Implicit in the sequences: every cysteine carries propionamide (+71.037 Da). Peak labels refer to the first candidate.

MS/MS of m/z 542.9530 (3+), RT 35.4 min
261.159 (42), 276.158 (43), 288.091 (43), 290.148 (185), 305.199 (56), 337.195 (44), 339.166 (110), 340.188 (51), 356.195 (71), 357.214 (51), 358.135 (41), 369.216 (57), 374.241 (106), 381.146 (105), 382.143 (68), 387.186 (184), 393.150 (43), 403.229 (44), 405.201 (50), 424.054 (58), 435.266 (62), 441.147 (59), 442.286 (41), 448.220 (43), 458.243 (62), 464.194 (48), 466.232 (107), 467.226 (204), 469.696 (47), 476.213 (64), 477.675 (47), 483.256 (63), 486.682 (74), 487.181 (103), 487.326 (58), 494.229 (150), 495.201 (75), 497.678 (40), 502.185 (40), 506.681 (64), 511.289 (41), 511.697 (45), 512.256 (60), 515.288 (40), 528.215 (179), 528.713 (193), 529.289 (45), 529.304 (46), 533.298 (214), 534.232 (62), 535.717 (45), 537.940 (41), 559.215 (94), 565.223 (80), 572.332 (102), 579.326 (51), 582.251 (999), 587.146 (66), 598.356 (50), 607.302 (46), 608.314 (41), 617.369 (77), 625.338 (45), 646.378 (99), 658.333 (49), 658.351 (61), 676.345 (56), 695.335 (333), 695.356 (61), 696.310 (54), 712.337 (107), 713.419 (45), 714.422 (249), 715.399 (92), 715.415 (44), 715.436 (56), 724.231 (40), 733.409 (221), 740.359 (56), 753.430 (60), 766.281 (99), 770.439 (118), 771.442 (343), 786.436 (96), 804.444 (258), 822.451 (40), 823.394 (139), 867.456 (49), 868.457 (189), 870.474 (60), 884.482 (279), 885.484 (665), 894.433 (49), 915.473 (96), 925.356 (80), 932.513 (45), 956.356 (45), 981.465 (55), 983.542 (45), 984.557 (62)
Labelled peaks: 276.158: y2 | 405.201: y3 | 533.298: y4 | 646.378: y5 | 733.409: y6 | 804.444: y7 | 932.513: y8 | 582.251: b5 | 695.335: b6 | 823.394: b7 | 894.433: b8 | 981.465: b9 | 676.345: b12++ | 387.186: y3-H2O | 515.288: y4-H2O | 715.399: y6-H2O | 786.436: y7-H2O | 915.473: y8-NH3 | 458.243: y8-NH3++ | 339.166: b3-H2O | 467.226: b4-H2O | 565.223: b5-NH3
Best candidate: QEVQD(-h2o)LQASLKEEK, 45%; QE(-h2o)VQDLQASLKEEK, 40%
The peaks do not settle the modification site.
Neutral mass: 1625.837 Da

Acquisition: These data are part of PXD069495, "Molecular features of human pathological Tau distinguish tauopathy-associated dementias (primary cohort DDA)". Biological source: Homo sapiens. Sample details: material: cerebral cortex; clinical group: chronic traumatic encephalopathy; extract: sarkosyl-insoluble fraction. Cleaved with trypsin. The instrument in this experiment was timsTOF Pro.